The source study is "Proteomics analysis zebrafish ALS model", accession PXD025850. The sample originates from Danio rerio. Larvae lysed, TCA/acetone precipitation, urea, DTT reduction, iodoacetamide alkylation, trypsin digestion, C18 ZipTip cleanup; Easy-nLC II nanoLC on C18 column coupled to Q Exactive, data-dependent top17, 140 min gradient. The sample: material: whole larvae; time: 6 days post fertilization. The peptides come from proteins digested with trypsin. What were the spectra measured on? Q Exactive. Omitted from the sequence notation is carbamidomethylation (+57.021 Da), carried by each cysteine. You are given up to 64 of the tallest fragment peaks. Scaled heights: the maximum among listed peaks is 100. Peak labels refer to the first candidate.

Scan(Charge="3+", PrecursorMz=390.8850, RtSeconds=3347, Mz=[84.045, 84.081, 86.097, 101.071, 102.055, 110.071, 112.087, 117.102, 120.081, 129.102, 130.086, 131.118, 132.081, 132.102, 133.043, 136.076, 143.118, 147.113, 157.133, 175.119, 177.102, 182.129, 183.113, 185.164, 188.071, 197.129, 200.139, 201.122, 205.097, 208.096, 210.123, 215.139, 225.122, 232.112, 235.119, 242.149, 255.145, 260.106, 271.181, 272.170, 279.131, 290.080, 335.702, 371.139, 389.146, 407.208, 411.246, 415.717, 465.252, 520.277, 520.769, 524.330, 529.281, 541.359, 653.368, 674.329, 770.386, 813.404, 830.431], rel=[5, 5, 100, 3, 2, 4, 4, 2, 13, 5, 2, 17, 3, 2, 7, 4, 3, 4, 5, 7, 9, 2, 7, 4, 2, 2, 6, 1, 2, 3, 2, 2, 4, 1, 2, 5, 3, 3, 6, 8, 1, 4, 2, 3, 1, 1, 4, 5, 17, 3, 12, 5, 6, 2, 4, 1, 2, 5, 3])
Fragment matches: 84.05: Imm-E-H2O; 86.10: Imm-L/I; 101.07: Imm-Q; 102.06: Imm-E; 112.09: Imm-R-NH3; 133.04: Imm-C(cam); 175.12: y1; 225.12: b2-NH3; 232.11: int(VC-CO); 242.15: b2; 255.15: y2-NH3; 260.11: int(VC); 271.18: y4++; 272.17: y2; 290.08: int(CE); 335.70: y5++; 371.14: int(VCE-H2O); 389.15: int(VCE); 407.21: y6-NH3++; 411.25: y3-NH3; 415.72: y6++; 465.25: y7++; 520.28: y8-H2O++; 520.77: y8-NH3++; 524.33: y4-NH3; 529.28: y8++; 541.36: y4; 653.37: y5-NH3; 813.40: y6-NH3; 830.43: y6
Proposed sequence: LQVCEIRPR (almost certain)
Mods: only the fixed ones
Chemical formula: C49H87N17O14S
Intensity explained: 67%
Bonds covered: 7 of 8
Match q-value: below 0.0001